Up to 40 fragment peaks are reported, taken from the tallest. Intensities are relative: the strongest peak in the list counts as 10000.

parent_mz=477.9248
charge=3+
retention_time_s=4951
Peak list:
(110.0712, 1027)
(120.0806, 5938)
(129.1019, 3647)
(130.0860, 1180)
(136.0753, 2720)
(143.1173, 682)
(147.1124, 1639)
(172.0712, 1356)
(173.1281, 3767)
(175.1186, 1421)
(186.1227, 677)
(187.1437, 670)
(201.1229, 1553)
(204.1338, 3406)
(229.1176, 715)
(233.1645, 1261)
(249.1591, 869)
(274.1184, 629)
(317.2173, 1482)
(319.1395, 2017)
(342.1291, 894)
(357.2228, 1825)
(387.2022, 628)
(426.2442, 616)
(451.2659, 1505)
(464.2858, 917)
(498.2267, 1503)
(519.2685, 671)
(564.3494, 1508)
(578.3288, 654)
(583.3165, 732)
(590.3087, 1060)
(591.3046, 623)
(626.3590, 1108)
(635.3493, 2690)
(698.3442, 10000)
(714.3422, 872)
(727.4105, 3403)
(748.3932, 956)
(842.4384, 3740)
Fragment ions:
- 147.1124: y1 +K
- 204.1338: y2 +G
- 317.2173: y3 +I
- 464.2858: y4 +F
- 578.3288: y5 +N
- 635.3493: y6 +G
- 201.1229: b2 +SL
- 357.2228: b3 +R
- 583.3165: b5 +PE
- 698.3442: b6 +D
- 129.1019: y1-H2O
- 130.0860: y1-NH3
- 186.1227: y2-H2O
- 173.1281: a2
- 172.0712: int(GN)
- 319.1395: int(GNF)
- 342.1291: int(PED)
- 498.2267: int(RPED)
- 120.0806: immonium F
Candidates, best first:
#1 SLRPEDVGNFIGK: 0.99
Modified residues: none | Calculated mass: 1430.7518 Da | Mass error: +0.6 ppm | Cleavages seen: 10 of 12 | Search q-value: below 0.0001 | Protein: K Homology domain-containing protein (MEDL_6202, A0A8S3Q657) | Position in protein: 185-197 | Observed mass: 1430.753 Da | Order taken from the database: S1-L2, P4-E5

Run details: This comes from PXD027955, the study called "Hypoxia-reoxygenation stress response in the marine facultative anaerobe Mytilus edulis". Species: Mytilus edulis. Conditions of this sample: material: digestive gland mitochondria; extract: phosphoprotein enrichment; treatment: hypoxia-reoxygenation (10 min anoxia, 15 min reoxygenation). Proteins were proteolysed with trypsin. Instrument for these spectra: Q Exactive.